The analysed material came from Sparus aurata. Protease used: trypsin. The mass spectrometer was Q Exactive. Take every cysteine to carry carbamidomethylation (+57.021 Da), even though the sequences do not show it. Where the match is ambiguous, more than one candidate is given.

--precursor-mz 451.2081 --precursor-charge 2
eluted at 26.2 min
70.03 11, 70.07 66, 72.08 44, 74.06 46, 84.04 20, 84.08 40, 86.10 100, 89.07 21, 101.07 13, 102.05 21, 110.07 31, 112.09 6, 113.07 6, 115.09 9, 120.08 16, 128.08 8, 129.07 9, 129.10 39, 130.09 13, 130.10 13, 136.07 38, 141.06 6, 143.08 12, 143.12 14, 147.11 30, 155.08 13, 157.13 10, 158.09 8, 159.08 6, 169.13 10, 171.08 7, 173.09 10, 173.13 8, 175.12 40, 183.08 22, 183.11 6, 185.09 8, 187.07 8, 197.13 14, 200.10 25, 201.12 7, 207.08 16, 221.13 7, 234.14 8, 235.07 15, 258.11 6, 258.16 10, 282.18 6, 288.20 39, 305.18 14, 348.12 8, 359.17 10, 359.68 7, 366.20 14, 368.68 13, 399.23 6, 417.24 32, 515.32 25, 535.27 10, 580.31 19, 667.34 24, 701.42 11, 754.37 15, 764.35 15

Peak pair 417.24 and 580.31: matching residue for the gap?
Gap: 163.07 | Match: tyrosine (Y) | Residue mass: 163.06

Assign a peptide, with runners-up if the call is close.
1. M[Oxidation]SSYELR, 0.99

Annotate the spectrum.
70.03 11 ?, 70.07 66 ?, 72.08 44 ?, 74.06 46 ?, 84.04 20 imm E-H2O, 84.08 40 ?, 86.10 100 imm L/I, 89.07 21 ?, 101.07 13 ?, 102.05 21 imm E, 110.07 31 ?, 112.09 6 imm R-NH3, 113.07 6 ?, 115.09 9 ?, 120.08 16 ?, 128.08 8 ?, 129.07 9 ?, 129.10 39 ?, 130.09 13 ?, 130.10 13 ?, 136.07 38 imm Y, 141.06 6 ?, 143.08 12 ?, 143.12 14 ?, 147.11 30 ?, 155.08 13 ?, 157.13 10 ?, 158.09 8 y1-NH3, 159.08 6 ?, 169.13 10 ?, 171.08 7 b2-CH4SO, 173.09 10 ?, 173.13 8 ?, 175.12 40 y1, 183.08 22 ?, 183.11 6 ?, 185.09 8 ?, 187.07 8 ?, 197.13 14 ?, 200.10 25 ?, 201.12 7 ?, 207.08 16 a2, 221.13 7 ?, 234.14 8 ?, 235.07 15 b2, 258.11 6 b3-CH4SO, 258.16 10 ?, 282.18 6 ?, 288.20 39 y2, 305.18 14 ?, 348.12 8 ?, 359.17 10 ?, 359.68 7 ?, 366.20 14 ?, 368.68 13 y6-H2O 2+, 399.23 6 y3-H2O, 417.24 32 y3, 515.32 25 ?, 535.27 10 ?, 580.31 19 y4, 667.34 24 y5, 701.42 11 ?, 754.37 15 y6, 764.35 15 ?

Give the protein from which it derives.
Calpain 9 (CAPN9, A0A671TLG5), residues 606 to 612 (other genes whose proteins hold it: 10).